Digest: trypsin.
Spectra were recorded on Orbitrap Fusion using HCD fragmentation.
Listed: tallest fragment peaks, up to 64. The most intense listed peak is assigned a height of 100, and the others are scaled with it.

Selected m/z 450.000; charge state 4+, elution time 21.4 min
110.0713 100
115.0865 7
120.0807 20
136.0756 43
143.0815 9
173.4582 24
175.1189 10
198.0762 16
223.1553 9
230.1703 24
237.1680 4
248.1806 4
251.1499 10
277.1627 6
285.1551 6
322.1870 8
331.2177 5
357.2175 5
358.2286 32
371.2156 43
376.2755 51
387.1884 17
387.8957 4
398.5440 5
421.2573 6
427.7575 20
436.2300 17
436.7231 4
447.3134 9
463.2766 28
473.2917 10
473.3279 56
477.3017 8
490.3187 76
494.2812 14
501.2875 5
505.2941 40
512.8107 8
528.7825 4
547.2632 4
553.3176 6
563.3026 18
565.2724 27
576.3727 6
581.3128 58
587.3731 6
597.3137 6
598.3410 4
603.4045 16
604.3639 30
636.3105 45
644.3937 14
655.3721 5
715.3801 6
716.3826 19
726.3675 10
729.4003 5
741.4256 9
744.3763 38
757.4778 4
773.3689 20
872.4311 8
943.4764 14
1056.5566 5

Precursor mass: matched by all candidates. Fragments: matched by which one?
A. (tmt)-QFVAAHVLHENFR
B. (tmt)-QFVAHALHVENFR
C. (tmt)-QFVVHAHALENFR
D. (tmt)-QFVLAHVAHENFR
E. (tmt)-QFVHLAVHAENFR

(E)
Matched b and y ions per candidate: 9 for A, 9 for B, 9 for C, 15 for D and 23 for E.

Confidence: 99%
Fragment assignments:
| m/z | ion |
|---|---|
| 175.1189 | y1 |
| 322.1870 | y2 |
| 436.2300 | y3 |
| 565.2724 | y4 |
| 636.3105 | y5 |
| 773.3689 | y6 |
| 387.1884 | y6++ |
| 872.4311 | y7 |
| 436.7231 | y7++ |
| 943.4764 | y8 |
| 1056.5566 | y9 |
| 528.7825 | y9++ |
| 597.3137 | y10++ |
| 398.5440 | y10+++ |
| 358.2286 | b1 |
| 505.2941 | b2 |
| 604.3639 | b3 |
| 741.4256 | b4 |
| 371.2156 | b4++ |
| 427.7575 | b5++ |
| 463.2766 | b6++ |
| 512.8107 | b7++ |
| 387.8957 | b8+++ |
| 547.2632 | y4-H2O |
| 729.4003 | b11-H2O++ |
| 477.3017 | a2 |
| 576.3727 | a3 |
| 223.1553 | int HL-CO |
| 251.1499 | int HL |
| 421.2573 | int VHLA |
| 110.0713 | imm(H) |
| 120.0807 | imm(F) |
| 230.1703 | cleaved tag |